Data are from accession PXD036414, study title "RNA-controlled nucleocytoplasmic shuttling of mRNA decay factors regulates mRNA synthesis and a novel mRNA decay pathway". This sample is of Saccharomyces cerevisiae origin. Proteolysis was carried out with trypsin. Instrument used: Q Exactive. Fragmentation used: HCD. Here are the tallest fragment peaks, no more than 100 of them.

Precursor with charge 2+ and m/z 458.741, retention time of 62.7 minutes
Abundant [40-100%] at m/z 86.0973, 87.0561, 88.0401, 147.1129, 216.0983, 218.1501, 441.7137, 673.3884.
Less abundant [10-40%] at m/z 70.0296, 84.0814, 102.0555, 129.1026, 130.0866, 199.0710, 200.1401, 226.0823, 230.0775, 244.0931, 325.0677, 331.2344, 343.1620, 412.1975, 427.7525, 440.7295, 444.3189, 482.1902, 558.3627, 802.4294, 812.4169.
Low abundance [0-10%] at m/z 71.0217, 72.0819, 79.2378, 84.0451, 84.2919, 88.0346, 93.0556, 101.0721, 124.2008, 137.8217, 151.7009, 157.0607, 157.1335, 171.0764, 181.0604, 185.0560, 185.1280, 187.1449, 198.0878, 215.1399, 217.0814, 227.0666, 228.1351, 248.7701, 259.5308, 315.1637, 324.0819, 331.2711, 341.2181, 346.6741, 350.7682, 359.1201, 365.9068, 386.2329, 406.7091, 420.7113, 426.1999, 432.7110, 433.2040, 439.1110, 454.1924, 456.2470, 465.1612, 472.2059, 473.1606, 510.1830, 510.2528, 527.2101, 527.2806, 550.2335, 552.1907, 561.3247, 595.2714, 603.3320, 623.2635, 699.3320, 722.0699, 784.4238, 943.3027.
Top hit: NEDNLLAK - 0.99
Molecular formula: C38H65N11O15
Matched intensity: 68%
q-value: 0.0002
Protein: RNA polymerase-associated protein CTR9 (CTR9, P89105)
Residues: 368-375
Protein's organism: Saccharomyces cerevisiae
Observed mass: 915.467 Da
Assigned peaks:
- immonium E-H2O, 84.0451
- immonium K-NH3, 84.0814
- immonium L/I, 86.0973
- a1, 87.0561
- immonium D, 88.0401
- immonium E, 102.0555
- y1-H2O, 129.1026
- y1-NH3, 130.0866
- y1, 147.1129
- internal LA-CO, 157.1335
- internal LA, 185.1280
- y2-H2O, 200.1401
- a2, 216.0983
- y2, 218.1501
- b2-H2O, 226.0823
- b2-NH3, 227.0666
- internal NL, 228.1351
- internal DN, 230.0775
- b2, 244.0931
- y3, 331.2344
- internal NLL, 341.2181
- internal DNL, 343.1620
- b3, 359.1201
- y4, 444.3189
- internal DNLL, 456.2470
- internal EDNL, 472.2059
- b4, 473.1606
- y5, 558.3627
- y6, 673.3884
- b6, 699.3320
- y7-H2O, 784.4238
- y7, 802.4294